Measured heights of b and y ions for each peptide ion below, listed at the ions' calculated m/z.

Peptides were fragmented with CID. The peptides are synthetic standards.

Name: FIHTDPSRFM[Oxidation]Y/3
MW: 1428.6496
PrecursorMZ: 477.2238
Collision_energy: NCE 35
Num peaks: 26
182.081 26 y1
250.137 1 b4²⁺
261.160 2 b2
307.650 20 b5²⁺
316.647 1 y4²⁺
329.117 4 y2
356.177 2 b6²⁺
360.163 1 y5²⁺
398.219 4 b3
399.693 11 b7²⁺
408.689 22 y6²⁺
466.203 2 y7²⁺
499.266 1 b4
516.726 1 y8²⁺
551.277 8 b9²⁺
585.256 6 y9²⁺
614.293 21 b5
624.795 100 b10²⁺
632.286 5 y4
641.798 1 y10²⁺
711.346 1 b6
719.318 2 y5
798.378 1 b7
816.371 5 y6
931.398 1 y7
954.479 1 b8

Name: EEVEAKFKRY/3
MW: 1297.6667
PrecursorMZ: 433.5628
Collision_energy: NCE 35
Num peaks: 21
182.081 3 y1
233.642 1 y3²⁺
259.092 2 b2
307.176 6 y4²⁺
338.182 2 y2
343.671 1 b6²⁺
358.161 1 b3
371.224 22 y5²⁺
406.742 100 y6²⁺
466.277 3 y3
471.264 99 y7²⁺
487.203 1 b4
520.798 97 y8²⁺
558.241 2 b5
559.304 33 b9²⁺
585.319 2 y9²⁺
613.346 4 y4
686.336 1 b6
741.441 1 y5
812.478 1 y6
833.404 1 b7

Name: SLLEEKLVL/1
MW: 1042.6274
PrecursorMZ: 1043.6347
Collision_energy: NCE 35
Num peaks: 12
314.207 1 b3
344.254 1 y3
443.250 2 b4
472.349 2 y4
572.293 7 b5
601.392 2 y5
700.388 9 b6
730.435 1 y6
813.472 52 b7
843.519 1 y7
912.540 100 b8
956.603 1 y8

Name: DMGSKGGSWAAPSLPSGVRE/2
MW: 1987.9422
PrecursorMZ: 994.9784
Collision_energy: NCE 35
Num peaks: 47
304.096 1 b3
304.162 1 y2
391.128 2 b4
403.230 1 y3
460.251 2 y4
489.211 1 b10²⁺
519.223 2 b5
542.293 1 y11²⁺
547.283 1 y5
573.256 1 b12²⁺
576.245 2 b6
633.266 1 b7
635.333 1 y12²⁺
644.336 43 y6
673.314 1 b14²⁺
707.360 1 y14²⁺
720.298 2 b8
735.870 1 y15²⁺
757.420 6 y7
765.356 1 b16²⁺
799.918 9 y16²⁺
843.401 4 b18²⁺
843.434 4 y17²⁺
844.452 5 y8
871.945 12 y18²⁺
906.377 4 b9
921.452 8 b19²⁺
937.465 61 y19²⁺
941.505 100 y9
977.415 13 b10
1012.542 33 y10
1048.452 23 b11
1083.579 20 y11
1145.504 1 b12
1232.536 2 b13
1269.659 11 y12
1345.620 16 b14
1356.691 4 y13
1413.712 6 y14
1442.673 1 b15
1470.734 24 y15
1529.705 1 b16
1586.727 1 b17
1598.828 1 y16
1685.795 1 b18
1685.861 1 y17
1742.882 1 y18

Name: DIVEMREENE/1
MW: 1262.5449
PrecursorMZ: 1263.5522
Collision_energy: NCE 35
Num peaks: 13
391.146 1 y3
457.229 2 b4
520.189 1 y4
588.270 1 b5
676.290 2 y5
744.371 7 b6
807.330 54 y6
873.413 6 b7
936.373 2 y7
1002.456 29 b8
1035.441 4 y8
1116.499 17 b9
1148.525 100 y9

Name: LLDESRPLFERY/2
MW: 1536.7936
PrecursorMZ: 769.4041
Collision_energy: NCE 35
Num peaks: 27
227.175 3 b2
338.182 16 y2
342.202 3 b3
406.219 1 b7²⁺
412.719 2 y6²⁺
467.225 3 y3
471.245 2 b4
490.769 3 y7²⁺
534.285 71 y8²⁺
536.295 1 b9²⁺
558.277 1 b5
598.807 100 y9²⁺
614.293 6 y4
656.320 10 y10²⁺
678.867 31 b11²⁺
712.862 5 y11²⁺
714.378 20 b6
727.377 3 y5
811.431 1 b7
824.430 50 y6
924.515 5 b8
980.531 1 y7
1067.563 1 y8
1071.583 6 b9
1200.626 24 b10
1311.633 1 y10
1356.727 1 b11

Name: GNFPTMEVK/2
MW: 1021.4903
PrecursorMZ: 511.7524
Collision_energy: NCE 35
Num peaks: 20
147.113 3 y1
172.072 15 b2
246.181 7 y2
253.636 1 y4²⁺
304.160 1 y5²⁺
319.140 35 b3
352.686 4 y6²⁺
375.224 5 y3
416.193 1 b4
426.220 34 y7²⁺
483.242 15 y8²⁺
506.264 8 y4
517.241 1 b5
607.312 6 y5
648.281 4 b6
704.365 100 y6
777.324 5 b7
851.433 32 y7
876.392 10 b8
965.476 1 y8

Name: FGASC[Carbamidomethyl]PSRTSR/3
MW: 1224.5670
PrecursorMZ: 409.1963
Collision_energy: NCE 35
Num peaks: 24
175.119 1 y1
182.103 1 y3²⁺
205.097 20 b2
260.154 1 y4²⁺
262.151 1 y2
276.134 5 b3
352.196 13 y6²⁺
363.166 3 b4
363.199 3 y3
432.195 16 b8²⁺
432.211 16 y7²⁺
475.727 49 y8²⁺
511.246 100 y9²⁺
519.300 1 y4
523.197 2 b5
526.235 1 b10²⁺
539.757 82 y10²⁺
606.332 1 y5
620.250 1 b6
703.385 1 y6
707.282 1 b7
863.383 1 b8
863.415 1 y7
964.431 1 b9

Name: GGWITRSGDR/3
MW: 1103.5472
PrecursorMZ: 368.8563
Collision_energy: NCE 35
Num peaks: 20
115.050 3 b2
175.119 1 y1
217.603 1 y4²⁺
290.146 1 y2
295.654 10 y5²⁺
301.130 28 b3
336.185 23 b6²⁺
346.178 74 y6²⁺
347.167 5 y3
379.701 2 b7²⁺
402.720 100 y7²⁺
408.212 1 b8²⁺
414.214 11 b4
434.199 21 y4
465.725 1 b9²⁺
495.759 48 y8²⁺
515.261 3 b5
524.270 1 y9²⁺
590.300 1 y5
671.362 1 b6